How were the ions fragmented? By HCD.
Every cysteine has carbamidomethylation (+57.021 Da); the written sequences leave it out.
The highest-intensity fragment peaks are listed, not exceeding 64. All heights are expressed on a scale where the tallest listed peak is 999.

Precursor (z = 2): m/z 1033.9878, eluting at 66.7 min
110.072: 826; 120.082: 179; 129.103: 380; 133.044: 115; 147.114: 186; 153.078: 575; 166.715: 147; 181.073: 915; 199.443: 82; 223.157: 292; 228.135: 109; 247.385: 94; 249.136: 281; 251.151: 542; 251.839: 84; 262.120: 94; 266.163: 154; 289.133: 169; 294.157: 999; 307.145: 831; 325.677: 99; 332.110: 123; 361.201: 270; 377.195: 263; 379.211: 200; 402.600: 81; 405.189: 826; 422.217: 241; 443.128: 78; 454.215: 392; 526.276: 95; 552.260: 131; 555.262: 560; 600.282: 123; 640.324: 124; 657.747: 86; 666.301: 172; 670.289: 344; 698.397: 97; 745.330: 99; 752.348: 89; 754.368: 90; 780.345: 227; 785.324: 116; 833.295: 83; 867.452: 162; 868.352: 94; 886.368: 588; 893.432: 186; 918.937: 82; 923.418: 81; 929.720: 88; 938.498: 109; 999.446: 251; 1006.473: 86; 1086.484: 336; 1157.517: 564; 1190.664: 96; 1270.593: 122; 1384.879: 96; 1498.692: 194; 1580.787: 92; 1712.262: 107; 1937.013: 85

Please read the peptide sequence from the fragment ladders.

The 2+ precursor at m/z 1033.9878 corresponds to a neutral mass of 2065.961 Da.

y series, C-terminal residue first, counted from water plus a proton (19.018):
y1 147.114: +128.096 = K
y2 307.145: +160.031 = C(+57.02)
y3 454.215: +147.070 = F
y4 555.262: +101.047 = T
y5 670.289: +115.027 = D
y6 785.324: +115.035 = D
y7 886.368: +101.044 = T
y8 999.446: +113.078 = L/I
y9 1086.484: +87.038 = S
y10 1157.517: +71.033 = A
y(n) 1498.692: +341.175 = an unresolved gap
Delta mass, final y ion to intact peptide (MH+): 568.28 = an unresolved gap

In the b series, reading runs from the N-terminus and begins at a proton (1.007):
b1 181.073: +180.066 = H with the terminal +43.01
b2 294.157: +113.084 = L/I
b3 422.217: +128.060 = Q

Given the precursor mass, the b ion at 422.217 and the y ion at 1498.692 break bonds that are 147.07 apart: F

So far the sequence reads (carb)-HLQF<341.175>ASLTDDTFCK, with masses in place of the unread parts. Each L may be isoleucine.

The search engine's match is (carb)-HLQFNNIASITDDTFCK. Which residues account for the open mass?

341.175 = NNI (calculated 341.170)
Peptide mass: 2065.953 Da (calculated).

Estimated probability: 0.99
Labelled peaks:
  110.072 imm. H
  120.082 imm. F
  129.103 y1-H2O
  133.044 imm. C(cam)
  147.114 y1
  153.078 a1
  181.073 b1
  228.135 NI internal
  262.120 FN internal
  266.163 a2
  289.133 y2-H2O
  294.157 b2
  307.145 y2
  332.110 TDD internal
  405.189 b3-NH3
  422.217 b3
  454.215 y3
  552.260 b4-NH3
  555.262 y4
  666.301 b5-NH3
  670.289 y5
  780.345 b6-NH3
  785.324 y6
  868.352 y7-H2O
  886.368 y7
  893.432 b7-NH3
  999.446 y8
  1086.484 y9
  1157.517 y10
  1498.692 y13